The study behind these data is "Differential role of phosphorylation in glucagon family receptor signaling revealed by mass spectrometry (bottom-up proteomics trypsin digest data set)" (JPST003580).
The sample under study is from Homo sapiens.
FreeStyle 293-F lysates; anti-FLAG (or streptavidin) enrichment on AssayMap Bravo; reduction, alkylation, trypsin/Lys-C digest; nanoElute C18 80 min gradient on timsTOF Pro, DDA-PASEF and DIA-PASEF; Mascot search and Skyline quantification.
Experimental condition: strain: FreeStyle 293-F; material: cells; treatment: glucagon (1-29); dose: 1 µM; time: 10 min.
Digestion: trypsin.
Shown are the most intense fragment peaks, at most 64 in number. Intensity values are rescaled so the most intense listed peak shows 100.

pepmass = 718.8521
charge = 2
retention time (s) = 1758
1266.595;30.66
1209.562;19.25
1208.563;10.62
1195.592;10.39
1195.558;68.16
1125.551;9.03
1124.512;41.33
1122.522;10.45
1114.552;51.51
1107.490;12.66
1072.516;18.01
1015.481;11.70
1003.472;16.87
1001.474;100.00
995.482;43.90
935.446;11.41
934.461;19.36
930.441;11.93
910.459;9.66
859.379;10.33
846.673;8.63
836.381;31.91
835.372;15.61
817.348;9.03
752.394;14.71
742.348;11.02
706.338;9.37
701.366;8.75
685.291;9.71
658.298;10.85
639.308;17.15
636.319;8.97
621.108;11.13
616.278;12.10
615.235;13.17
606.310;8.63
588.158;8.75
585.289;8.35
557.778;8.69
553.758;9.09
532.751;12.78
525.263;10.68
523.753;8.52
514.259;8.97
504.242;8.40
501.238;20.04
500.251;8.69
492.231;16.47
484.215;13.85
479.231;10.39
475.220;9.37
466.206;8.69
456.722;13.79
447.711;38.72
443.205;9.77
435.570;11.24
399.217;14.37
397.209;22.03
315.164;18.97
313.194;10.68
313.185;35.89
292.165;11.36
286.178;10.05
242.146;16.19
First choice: (+57.02)-IAAENELNQSYK, good, 90%
Mods: carbamidomethylation on the N-terminus
Monoisotopic mass: 1435.6943 Da
Share of listed intensity explained: 30%
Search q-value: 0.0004
Neutral mass: 1435.690 Da
Fragment ions: 397.209 (y3) | 525.263 (y4) | 639.308 (y5) | 752.394 (y6) | 995.482 (y8) | 1124.512 (y9) | 1195.558 (y10) | 1266.595 (y11) | 242.146 (b2) | 313.185 (b3) | 292.165 (y2-H2O) | 1107.490 (y9-NH3) | 553.758 (y9-H2O 2+)